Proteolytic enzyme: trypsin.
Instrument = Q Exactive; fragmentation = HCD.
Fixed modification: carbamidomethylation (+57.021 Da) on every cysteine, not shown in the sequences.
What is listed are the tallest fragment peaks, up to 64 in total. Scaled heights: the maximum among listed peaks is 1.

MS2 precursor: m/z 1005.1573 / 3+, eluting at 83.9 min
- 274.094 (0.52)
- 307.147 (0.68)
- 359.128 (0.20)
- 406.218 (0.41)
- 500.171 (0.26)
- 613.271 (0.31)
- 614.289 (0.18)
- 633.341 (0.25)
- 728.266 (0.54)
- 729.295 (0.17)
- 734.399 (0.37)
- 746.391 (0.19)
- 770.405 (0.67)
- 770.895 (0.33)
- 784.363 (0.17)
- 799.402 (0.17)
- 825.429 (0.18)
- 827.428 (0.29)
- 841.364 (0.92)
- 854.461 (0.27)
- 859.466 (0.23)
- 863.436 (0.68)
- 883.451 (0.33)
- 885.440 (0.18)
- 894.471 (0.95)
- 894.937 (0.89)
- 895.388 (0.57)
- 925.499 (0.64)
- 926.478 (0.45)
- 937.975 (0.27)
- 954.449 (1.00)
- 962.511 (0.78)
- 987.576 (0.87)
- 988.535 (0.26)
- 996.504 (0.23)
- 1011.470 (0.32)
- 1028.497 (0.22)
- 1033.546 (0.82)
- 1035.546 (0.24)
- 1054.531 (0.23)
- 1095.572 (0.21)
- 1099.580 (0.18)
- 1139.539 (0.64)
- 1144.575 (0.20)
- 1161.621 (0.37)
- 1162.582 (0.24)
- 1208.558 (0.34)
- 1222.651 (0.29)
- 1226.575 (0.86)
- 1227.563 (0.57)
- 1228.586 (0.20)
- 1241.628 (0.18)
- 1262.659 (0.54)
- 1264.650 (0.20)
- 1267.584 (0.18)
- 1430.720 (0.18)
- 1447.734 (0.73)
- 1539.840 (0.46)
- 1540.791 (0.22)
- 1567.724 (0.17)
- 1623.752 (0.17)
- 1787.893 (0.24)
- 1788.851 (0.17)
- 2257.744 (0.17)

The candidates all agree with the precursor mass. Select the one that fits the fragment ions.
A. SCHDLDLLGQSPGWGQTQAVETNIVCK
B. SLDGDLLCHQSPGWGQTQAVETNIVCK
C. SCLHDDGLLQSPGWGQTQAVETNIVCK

A, which is SCHDLDLLGQSPGWGQTQAVETNIVCK.

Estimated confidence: confident
Fragment annotation:
y2 307.147
y3 406.218
b4 500.171
y5 633.341
b6 728.266
y6 734.399
b7 841.364
y7 863.436
y16-H2O++ 885.440
y17++ 937.975
b8 954.449
y8 962.511
b9 1011.470
y9 1033.546
b10 1139.539
y10-NH3 1144.575
y10 1161.621
b11-H2O 1208.558
b11 1226.575
y11 1262.659
y13-NH3 1430.720
y13 1447.734
b15 1623.752
y16 1787.893